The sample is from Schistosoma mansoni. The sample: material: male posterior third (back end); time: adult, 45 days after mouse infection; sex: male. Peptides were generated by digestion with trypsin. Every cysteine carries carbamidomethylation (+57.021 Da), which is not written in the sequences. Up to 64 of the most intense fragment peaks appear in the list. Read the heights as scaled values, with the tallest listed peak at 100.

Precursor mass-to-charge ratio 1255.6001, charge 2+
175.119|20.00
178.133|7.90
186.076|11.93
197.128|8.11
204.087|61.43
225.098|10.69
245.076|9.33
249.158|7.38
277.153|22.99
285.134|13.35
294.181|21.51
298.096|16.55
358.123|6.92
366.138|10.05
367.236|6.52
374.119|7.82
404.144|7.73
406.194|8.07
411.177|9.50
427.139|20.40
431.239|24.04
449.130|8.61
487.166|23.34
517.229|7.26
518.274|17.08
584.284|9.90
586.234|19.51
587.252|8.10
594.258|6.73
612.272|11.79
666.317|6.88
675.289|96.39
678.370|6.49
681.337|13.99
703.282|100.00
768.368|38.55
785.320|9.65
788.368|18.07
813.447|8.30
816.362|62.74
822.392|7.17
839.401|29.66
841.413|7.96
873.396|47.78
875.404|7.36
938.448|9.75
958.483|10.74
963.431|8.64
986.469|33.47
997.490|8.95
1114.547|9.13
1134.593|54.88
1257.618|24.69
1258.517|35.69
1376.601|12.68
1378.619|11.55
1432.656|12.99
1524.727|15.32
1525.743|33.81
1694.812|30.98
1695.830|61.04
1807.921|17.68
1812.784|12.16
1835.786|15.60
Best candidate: IYECHIGISSSEPVVASYSHFK [0.99]
Elemental formula: C113H168N28O35S | Backbone bonds with an ion: 13 of 21 | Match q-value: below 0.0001
Peak annotations:
175.119|20.00 (n/a)
178.133|7.90 (n/a)
186.076|11.93 (n/a)
197.128|8.11 (internal PV)
204.087|61.43 (n/a)
225.098|10.69 (internal SH)
245.076|9.33 (n/a)
249.158|7.38 (a2)
277.153|22.99 (b2)
285.134|13.35 (internal HF)
294.181|21.51 (y2)
298.096|16.55 (internal CH)
358.123|6.92 (n/a)
366.138|10.05 (n/a)
367.236|6.52 (n/a)
374.119|7.82 (n/a)
404.144|7.73 (n/a)
406.194|8.07 (b3)
411.177|9.50 (internal CHI)
427.139|20.40 (internal ECH)
431.239|24.04 (y3)
449.130|8.61 (n/a)
487.166|23.34 (n/a)
517.229|7.26 (n/a)
518.274|17.08 (y4)
584.284|9.90 (n/a)
586.234|19.51 (n/a)
587.252|8.10 (n/a)
594.258|6.73 (n/a)
612.272|11.79 (n/a)
666.317|6.88 (n/a)
675.289|96.39 (a5)
678.370|6.49 (n/a)
681.337|13.99 (y5)
703.282|100.00 (b5)
768.368|38.55 (y6)
785.320|9.65 (n/a)
788.368|18.07 (a6)
813.447|8.30 (n/a)
816.362|62.74 (b6)
822.392|7.17 (y7-NH3)
839.401|29.66 (y7)
841.413|7.96 (n/a)
873.396|47.78 (b7)
875.404|7.36 (n/a)
938.448|9.75 (n/a)
958.483|10.74 (a8)
963.431|8.64 (n/a)
986.469|33.47 (b8)
997.490|8.95 (n/a)
1114.547|9.13 (n/a)
1134.593|54.88 (y10)
1257.618|24.69 (n/a)
1258.517|35.69 (n/a)
1376.601|12.68 (b12)
1378.619|11.55 (n/a)
1432.656|12.99 (n/a)
1524.727|15.32 (y14)
1525.743|33.81 (n/a)
1694.812|30.98 (y16)
1695.830|61.04 (n/a)
1807.921|17.68 (y17)
1812.784|12.16 (n/a)
1835.786|15.60 (n/a)